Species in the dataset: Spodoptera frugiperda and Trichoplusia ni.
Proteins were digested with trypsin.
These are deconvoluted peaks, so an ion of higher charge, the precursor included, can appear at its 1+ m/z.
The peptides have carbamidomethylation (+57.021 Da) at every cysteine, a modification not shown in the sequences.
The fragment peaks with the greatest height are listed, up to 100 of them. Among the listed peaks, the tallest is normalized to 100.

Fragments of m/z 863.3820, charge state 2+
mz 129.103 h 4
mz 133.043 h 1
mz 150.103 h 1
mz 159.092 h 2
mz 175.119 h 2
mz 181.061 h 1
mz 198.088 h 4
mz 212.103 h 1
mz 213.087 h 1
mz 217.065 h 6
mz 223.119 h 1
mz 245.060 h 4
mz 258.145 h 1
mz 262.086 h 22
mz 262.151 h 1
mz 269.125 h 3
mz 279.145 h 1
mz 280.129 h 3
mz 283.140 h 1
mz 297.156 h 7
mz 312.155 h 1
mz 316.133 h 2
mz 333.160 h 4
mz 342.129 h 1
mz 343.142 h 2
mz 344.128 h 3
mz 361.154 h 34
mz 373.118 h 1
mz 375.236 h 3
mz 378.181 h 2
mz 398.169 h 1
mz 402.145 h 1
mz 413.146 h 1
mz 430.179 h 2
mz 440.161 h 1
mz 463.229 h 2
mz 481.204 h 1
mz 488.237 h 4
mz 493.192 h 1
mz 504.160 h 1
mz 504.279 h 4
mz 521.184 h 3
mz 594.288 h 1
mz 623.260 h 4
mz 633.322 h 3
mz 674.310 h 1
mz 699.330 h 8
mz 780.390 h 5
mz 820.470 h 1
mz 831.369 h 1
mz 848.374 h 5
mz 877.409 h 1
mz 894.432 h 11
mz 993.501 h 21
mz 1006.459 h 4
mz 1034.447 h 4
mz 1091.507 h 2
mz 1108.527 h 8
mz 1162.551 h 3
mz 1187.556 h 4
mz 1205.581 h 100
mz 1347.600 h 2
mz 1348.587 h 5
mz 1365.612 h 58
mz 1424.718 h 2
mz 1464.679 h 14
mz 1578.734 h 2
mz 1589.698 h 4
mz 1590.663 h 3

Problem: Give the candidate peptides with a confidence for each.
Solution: M(ox)NVCPDVNFEELSR (prob. 0.99)

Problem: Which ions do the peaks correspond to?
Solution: 175.12 [y(1) +R]; 262.15 [y(2) +S]; 375.24 [y(3) +L]; 504.28 [y(4) +E]; 633.32 [y(5) +E]; 780.39 [y(6) +F]; 894.43 [y(7) +N]; 993.50 [y(8) +V]; 1108.53 [y(9) +D]; 1205.58 [y(10) +P]; 1365.61 [y(11) +C]; 1464.68 [y(12) +V]; 1578.73 [y(13) +N]; 262.09 [b(2) +M(ox)N]; 361.15 [b(3) +V]; 521.18 [b(4) +C]; 877.41 [y(7)-NH3]; 1091.51 [y(9)-NH3]; 594.29 [y(10)-H2O 2+]; 1347.60 [y(11)-H2O]; 1348.59 [y(11)-NH3]; 674.31 [y(11)-H2O 2+]; 198.09 [b(2)-CH4SO]; 245.06 [b(2)-NH3]; 297.16 [b(3)-CH4SO]; 343.14 [b(3)-H2O]; 344.13 [b(3)-NH3]; 504.16 [b(4)-NH3]; 333.16 [a(3)]; 493.19 [a(4)]; 213.09 [internal PD]; 312.16 [internal PDV]; 373.12 [internal CPD]; 133.04 [imm(C(cam))]